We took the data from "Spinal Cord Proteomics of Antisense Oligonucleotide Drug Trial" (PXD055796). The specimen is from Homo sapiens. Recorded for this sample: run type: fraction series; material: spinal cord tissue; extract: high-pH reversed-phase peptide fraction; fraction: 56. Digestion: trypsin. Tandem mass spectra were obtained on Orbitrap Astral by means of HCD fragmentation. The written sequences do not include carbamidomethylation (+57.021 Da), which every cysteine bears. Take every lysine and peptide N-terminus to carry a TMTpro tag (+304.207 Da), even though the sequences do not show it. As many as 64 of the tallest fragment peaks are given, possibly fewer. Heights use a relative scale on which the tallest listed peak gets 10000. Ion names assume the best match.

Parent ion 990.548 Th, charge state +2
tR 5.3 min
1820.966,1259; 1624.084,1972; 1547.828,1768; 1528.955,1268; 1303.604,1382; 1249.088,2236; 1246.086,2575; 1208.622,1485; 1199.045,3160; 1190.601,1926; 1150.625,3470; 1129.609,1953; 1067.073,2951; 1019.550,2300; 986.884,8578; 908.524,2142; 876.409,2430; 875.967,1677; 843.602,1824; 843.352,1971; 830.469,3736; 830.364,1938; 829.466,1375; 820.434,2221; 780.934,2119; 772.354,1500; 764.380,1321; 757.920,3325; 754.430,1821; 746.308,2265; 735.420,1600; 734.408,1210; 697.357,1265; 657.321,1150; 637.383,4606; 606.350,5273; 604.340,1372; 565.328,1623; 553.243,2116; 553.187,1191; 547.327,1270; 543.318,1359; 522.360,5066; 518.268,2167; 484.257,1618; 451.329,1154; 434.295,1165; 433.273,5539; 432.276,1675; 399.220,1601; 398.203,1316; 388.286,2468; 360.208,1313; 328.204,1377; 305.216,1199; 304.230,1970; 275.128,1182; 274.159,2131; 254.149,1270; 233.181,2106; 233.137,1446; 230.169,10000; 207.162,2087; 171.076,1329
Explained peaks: 433.273 = b1, 522.360 = y2, 637.383 = y3, 830.469 = b6, 1150.625 = y8, 1019.550 = y7-H2O, 1129.609 = b9, 1547.828 = y13, 734.408 = y4-H2O, 305.216 = tag ion, 434.295 = y1-NH3
Rank 1: QGGSPVIEGVDDAK
Assignment confidence: good, 90%
Modified residues: only the fixed ones; Elemental formula: C73[13C]14H144N18[15N]4O29; Matched intensity: 22%; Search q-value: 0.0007; From protein: Unconventional myosin-Va (MYO5A, Q9Y4I1); Measured neutral mass: 1979.081 Da